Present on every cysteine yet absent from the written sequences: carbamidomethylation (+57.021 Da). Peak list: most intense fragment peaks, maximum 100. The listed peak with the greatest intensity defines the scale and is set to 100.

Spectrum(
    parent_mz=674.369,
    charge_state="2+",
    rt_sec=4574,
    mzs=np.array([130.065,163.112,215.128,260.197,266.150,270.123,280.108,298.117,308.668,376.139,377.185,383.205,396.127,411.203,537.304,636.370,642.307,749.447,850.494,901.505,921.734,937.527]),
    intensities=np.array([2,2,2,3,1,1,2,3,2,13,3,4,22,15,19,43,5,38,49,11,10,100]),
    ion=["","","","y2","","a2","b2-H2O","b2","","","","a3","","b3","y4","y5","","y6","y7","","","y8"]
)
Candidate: [Gln->pyro-Glu]-QWLSTLVNYLK
Confidence: 99%
Molecular formula: C65H98N14O17 | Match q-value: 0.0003 | Protein match: Endoglucanase (cel, A0AAI9EL30) | Residues: 333-343 | Protein's organism: Clavibacter nebraskensis

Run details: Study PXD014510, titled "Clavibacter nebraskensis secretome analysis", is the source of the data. Material from Clavibacter nebraskensis NCPPB 2581 was analysed. Sample details: material: bacterial secretome; strain: DOAB232 (weakly aggressive); medium: tomato xylem sap (non-host). Digestion: trypsin. For these measurements the instrument was Q Exactive.